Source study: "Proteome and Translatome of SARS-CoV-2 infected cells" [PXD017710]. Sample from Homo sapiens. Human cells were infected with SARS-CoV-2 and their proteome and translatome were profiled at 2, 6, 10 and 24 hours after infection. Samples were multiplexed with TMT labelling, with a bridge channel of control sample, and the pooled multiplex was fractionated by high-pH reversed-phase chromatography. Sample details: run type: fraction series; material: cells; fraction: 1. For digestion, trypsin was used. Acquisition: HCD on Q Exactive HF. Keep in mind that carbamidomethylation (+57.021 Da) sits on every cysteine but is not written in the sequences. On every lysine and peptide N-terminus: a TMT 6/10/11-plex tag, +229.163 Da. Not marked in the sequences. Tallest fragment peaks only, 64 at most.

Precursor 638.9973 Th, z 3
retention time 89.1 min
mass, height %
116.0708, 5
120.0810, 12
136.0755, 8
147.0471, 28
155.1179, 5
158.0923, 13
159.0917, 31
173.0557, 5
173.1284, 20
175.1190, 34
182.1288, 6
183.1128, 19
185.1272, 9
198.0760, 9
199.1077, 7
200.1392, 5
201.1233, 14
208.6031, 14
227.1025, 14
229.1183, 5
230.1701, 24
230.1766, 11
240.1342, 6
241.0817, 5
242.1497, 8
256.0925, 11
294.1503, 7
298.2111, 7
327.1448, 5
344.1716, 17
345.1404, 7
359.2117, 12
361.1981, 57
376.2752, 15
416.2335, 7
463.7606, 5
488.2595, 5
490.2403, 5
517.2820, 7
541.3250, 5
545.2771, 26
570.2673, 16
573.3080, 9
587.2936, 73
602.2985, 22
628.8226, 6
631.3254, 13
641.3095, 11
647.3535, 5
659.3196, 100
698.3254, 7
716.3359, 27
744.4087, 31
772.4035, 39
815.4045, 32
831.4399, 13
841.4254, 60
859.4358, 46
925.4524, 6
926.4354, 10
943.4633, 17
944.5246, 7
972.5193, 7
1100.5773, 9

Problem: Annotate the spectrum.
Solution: 175.1190: y1 +R, 361.1981: y2 +W, 490.2403: y3 +E, 587.2936: y4 +P, 294.1503: y4++, 716.3359: y5 +E, 815.4045: y6 +V, 943.4633: y7 +Q, 359.2117: b1 +E, 416.2335: b2 +G, 545.2771: b3 +E, 602.2985: b4 +G, 659.3196: b5 +G, 772.4035: b6 +L, 859.4358: b7 +S, 972.5193: b8 +L, 1100.5773: b9 +Q, 158.0923: y1-NH3, 344.1716: y2-NH3, 570.2673: y4-NH3, 698.3254: y5-H2O, 925.4524: y7-H2O, 926.4354: y7-NH3, 641.3095: b5-H2O, 841.4254: b7-H2O, 517.2820: a3, 631.3254: a5, 744.4087: a6, 831.4399: a7, 944.5246: a8, 173.1284: internal-LS-CO, 183.1128: internal-LS-H2O, 199.1077: internal-EP-CO, 201.1233: internal-LS, 227.1025: internal-EP, 229.1183: internal-VE, 242.1497: internal-LQ, 159.0917: Imm-W, 230.1701: whole tag

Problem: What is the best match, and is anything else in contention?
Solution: EGEGGLSLQVEPEWR
Probability: 99%

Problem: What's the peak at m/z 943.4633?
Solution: m/z 943.4633 is y7: the last 7 residues (QVEPEWR), charge 1+.

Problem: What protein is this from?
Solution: Helicase MOV-10 (MOV10, Q9HCE1), residues 986 to 1000.

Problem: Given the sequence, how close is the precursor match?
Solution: m/z (calc) = 638.9968; error = +0.8 ppm.